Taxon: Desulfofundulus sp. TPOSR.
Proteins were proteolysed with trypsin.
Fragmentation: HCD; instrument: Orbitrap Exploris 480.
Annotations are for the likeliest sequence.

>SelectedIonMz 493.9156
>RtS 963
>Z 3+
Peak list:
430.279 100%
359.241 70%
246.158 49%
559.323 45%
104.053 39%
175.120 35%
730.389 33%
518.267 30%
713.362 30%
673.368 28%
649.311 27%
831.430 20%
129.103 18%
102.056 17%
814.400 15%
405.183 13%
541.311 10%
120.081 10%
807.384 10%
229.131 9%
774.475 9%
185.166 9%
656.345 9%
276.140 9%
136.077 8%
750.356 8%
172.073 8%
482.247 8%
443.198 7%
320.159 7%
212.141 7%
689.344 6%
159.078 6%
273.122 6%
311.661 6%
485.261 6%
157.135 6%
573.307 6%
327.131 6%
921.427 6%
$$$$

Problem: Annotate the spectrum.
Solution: 175.120 y1, 246.158 y2, 359.241 y3, 430.279 y4, 559.323 y5, 673.368 y6, 730.389 y7, 831.430 y8, 276.140 b2, 405.183 b3, 518.267 b4, 649.311 b5, 750.356 b6, 807.384 b7, 921.427 b8, 229.131 y2-NH3, 541.311 y5-H2O, 656.345 y6-NH3, 713.362 y7-NH3, 814.400 y8-NH3, 212.141 b2-CH4SO, 159.078 internal TG, 172.073 internal GN, 273.122 internal TGN, 102.056 immonium E, 104.053 immonium M

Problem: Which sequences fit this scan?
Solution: M(+15.99)KELMTGNEAIAR
Estimated confidence: very high, 99%

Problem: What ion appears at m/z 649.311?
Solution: Ion: b5. m/z: 649.311. Corresponds to the first 5 residues (MKELM), charge 1+.

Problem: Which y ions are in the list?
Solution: y1, y2, y3, y4, y5, y6, y7 and y8.